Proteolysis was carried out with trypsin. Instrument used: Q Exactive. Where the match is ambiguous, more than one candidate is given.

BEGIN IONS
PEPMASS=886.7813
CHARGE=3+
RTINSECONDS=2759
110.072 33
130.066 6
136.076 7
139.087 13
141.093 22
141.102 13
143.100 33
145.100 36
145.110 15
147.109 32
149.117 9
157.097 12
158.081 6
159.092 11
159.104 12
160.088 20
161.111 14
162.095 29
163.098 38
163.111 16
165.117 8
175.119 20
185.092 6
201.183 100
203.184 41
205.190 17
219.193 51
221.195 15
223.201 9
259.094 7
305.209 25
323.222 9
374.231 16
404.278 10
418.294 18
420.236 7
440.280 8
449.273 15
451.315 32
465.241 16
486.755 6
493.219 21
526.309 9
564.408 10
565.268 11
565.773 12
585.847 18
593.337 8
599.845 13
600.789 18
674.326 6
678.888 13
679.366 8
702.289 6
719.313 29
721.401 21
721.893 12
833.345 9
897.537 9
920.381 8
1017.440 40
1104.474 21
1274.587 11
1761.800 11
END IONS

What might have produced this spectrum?
[iTRAQ8plex]-C[Carbamidomethyl]K[iTRAQ8plex]PGFWGLSPSNPEGC[Carbamidomethyl]TR
P(correct): 99%

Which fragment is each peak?
m/z 175.119: y1 +R
m/z 493.219: y4 +GC[Carbamidomethyl]T
m/z 719.313: y6 +PE
m/z 833.345: y7 +N
m/z 920.381: y8 +S
m/z 1017.440: y9 +P
m/z 1104.474: y10 +S
m/z 1274.587: y12 +GL
m/z 1761.800: y16
m/z 465.241: b1 +[iTRAQ8plex]-C[Carbamidomethyl]
m/z 897.537: b2 +K[iTRAQ8plex]
m/z 449.273: b2++
m/z 526.309: b4++ +PG
m/z 599.845: b5++ +F
m/z 721.401: b7++ +WG
m/z 702.289: y6-NH3
m/z 159.092: imm. W
m/z 305.209: cleaved tag

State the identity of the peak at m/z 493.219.
The peak at m/z 493.219 comes from y4, that is, the last 4 residues (GCTR), charge 1+.

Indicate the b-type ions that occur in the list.
b1, b2, b4, b5 and b7.